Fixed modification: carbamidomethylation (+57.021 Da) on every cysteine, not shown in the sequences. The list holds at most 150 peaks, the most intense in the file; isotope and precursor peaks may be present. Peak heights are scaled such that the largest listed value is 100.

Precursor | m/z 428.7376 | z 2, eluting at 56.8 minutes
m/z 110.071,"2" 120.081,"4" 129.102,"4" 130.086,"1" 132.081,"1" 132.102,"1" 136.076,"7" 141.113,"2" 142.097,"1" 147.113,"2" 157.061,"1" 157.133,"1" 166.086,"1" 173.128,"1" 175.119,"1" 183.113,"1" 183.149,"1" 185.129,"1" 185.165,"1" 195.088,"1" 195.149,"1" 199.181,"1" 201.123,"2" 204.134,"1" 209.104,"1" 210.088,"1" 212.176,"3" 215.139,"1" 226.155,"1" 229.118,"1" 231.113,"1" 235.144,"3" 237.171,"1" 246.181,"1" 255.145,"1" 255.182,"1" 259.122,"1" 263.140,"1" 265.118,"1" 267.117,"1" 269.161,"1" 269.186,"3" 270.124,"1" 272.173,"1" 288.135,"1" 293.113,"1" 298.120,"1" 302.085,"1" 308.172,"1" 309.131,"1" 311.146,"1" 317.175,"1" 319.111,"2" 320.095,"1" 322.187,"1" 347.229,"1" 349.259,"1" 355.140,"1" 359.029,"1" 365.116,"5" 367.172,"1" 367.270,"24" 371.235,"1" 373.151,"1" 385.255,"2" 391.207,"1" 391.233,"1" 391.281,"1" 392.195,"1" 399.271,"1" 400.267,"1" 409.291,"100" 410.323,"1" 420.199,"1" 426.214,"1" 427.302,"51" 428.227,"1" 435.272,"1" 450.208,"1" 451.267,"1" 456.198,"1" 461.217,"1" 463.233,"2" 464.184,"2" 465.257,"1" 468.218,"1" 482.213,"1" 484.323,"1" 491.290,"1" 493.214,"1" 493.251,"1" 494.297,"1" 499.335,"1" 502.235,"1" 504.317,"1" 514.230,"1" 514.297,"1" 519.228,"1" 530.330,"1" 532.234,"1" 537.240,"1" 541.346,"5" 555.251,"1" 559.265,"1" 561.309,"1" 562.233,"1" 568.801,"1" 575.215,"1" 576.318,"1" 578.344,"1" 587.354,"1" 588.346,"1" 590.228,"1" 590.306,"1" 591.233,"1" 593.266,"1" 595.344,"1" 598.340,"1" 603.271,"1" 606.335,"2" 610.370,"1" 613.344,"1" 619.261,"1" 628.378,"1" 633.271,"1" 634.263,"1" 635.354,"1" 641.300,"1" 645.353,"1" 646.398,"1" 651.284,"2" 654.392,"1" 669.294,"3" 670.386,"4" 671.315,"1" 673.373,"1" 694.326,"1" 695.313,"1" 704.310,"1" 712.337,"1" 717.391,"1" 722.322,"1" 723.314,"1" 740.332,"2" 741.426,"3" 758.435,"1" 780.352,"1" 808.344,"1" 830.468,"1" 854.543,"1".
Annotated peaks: 541.346 = y5; 385.255 = y3; 175.119 = y1; 272.173 = y2; 255.145 = y2-NH3; 484.323 = y4; 288.135 = a2; 298.120 = b2-H2O; 373.151 = b3; 355.140 = b3-H2O
Candidates, best first: {"EWGVLPR": 0.55}
Precursor neutral mass: 855.461 Da

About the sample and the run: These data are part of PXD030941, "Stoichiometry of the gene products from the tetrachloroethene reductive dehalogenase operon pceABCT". The peptides come from proteins digested with trypsin. The spectra were recorded on Orbitrap Exploris 480.